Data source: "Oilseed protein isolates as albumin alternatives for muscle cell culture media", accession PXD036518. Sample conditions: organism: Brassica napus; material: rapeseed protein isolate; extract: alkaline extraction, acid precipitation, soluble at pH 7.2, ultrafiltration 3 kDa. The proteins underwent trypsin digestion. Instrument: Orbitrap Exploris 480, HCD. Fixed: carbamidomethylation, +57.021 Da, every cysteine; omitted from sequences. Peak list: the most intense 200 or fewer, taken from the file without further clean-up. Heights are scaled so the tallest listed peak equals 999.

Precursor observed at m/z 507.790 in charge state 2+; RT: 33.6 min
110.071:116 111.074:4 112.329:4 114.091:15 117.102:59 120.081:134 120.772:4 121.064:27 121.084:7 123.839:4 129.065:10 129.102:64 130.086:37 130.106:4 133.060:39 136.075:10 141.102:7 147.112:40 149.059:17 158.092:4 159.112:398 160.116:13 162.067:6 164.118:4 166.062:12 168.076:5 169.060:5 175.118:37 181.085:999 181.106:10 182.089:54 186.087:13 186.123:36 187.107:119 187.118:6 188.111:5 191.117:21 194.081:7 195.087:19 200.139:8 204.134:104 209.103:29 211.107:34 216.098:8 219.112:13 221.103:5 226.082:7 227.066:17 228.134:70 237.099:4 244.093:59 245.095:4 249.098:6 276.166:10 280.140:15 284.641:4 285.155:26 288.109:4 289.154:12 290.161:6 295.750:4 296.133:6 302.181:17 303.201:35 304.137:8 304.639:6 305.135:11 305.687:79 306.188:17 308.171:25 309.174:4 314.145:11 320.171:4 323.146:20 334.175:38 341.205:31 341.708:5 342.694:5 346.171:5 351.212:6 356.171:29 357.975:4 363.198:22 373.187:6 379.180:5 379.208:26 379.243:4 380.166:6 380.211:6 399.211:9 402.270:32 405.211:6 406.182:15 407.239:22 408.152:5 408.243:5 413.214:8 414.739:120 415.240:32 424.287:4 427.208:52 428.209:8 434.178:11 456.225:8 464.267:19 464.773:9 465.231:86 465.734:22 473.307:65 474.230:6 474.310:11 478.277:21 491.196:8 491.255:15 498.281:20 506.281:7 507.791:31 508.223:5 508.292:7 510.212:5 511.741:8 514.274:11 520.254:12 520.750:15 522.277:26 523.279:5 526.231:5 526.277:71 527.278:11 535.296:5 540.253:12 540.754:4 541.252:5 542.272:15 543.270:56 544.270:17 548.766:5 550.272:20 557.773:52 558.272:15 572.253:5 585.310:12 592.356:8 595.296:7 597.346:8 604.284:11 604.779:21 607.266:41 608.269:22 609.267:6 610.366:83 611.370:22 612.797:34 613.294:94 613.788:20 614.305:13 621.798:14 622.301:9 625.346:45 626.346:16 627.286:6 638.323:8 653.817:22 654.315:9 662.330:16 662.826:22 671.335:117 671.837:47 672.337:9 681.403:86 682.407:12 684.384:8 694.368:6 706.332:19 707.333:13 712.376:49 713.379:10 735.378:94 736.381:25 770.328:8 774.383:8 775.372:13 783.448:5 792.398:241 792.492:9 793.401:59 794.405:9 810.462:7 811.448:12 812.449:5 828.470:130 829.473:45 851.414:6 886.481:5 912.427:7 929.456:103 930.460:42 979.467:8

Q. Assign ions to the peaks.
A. y1 = 147.112; y2 = 204.134; y3 = 303.201; y4 = 402.270; y5 = 473.307; y6 = 610.366; y6(2+) = 305.687; y7 = 681.403; y7(2+) = 341.205; y8 = 828.470; y8(2+) = 414.739; b2 = 187.107; b3 = 334.175; b4 = 405.211; b5 = 542.272; b7 = 712.376; b8 = 811.448; y1-H2O = 129.102; y1-NH3 = 130.086; y2-H2O = 186.123; b6-H2O = 595.296; b7-H2O = 694.368; a2 = 159.112; a5 = 514.274; a7 = 684.384; a8 = 783.448; prec(2+) = 507.791; int AHA = 280.140; int HAV = 308.171; int FAH = 356.171; int AHAV = 379.208; int HAVV = 407.239; int FAHA = 427.208; imm H = 110.071; imm F = 120.081; imm H iso1 = 111.074; imm F iso1 = 121.084; y1-H2O iso1 = 130.106; a2 iso1 = 160.116; b2 iso1 = 188.111; y6(2+) iso1 = 306.188; int HAV iso1 = 309.174; y7(2+) iso1 = 341.708; int AHAV iso1 = 380.211; int HAVV iso1 = 408.243; y8(2+) iso1 = 415.240; int FAHA iso1 = 428.209; y5 iso1 = 474.310; prec(2+) iso1 = 508.292; y6 iso1 = 611.370; y7 iso1 = 682.407; b7 iso1 = 713.379; b8 iso1 = 812.449; y8 iso1 = 829.473

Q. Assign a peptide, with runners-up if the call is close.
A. SVFAHAVVGK
Match confidence: confident, 99%

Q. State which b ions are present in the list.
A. b2, b3, b4, b5, b7 and b8.

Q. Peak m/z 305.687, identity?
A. At m/z 305.687 the ion is y6(2+), which denotes the last 6 residues (HAVVGK), charge 2+.

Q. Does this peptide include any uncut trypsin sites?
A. It has none.